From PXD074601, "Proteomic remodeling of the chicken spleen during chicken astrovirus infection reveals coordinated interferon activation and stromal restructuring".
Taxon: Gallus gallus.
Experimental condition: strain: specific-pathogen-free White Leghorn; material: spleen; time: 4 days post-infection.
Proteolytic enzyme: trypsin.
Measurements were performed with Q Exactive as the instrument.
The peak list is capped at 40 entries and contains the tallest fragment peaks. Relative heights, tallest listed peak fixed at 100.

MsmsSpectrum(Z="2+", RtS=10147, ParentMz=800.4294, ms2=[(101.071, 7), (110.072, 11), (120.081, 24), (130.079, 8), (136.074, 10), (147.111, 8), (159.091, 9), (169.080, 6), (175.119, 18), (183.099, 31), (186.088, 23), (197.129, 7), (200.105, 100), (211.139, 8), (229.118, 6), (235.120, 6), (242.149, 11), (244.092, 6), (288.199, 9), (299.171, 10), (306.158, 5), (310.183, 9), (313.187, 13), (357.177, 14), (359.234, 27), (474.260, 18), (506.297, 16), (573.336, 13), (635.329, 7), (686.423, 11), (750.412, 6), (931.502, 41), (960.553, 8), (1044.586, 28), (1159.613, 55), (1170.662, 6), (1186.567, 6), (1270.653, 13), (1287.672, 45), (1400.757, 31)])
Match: AQIQDLMNLVDALR
Confidence: 99%
Not ruled out: -
Chemical formula: C68H118N20O22S
Error: -0.5 ppm
Matched intensity: 61%
Cleavages seen: 8 of 13
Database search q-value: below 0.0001
Measured neutral mass: 1598.844 Da
Order not fixed by the main ion series: A1-Q2, M7-N8, V10-L13
Fragment annotation:
y1: 175.119
y5: 573.336
y6: 686.423
y8: 931.502
y9: 1044.586
y10: 1159.613
y11: 1287.672
y12: 1400.757
b2: 200.105
b3: 313.187
y11-NH3: 1270.653
y11-H2O++: 635.329
int DL: 229.118
int QI: 242.149
int QD: 244.092
int IQD: 357.177
imm Q: 101.071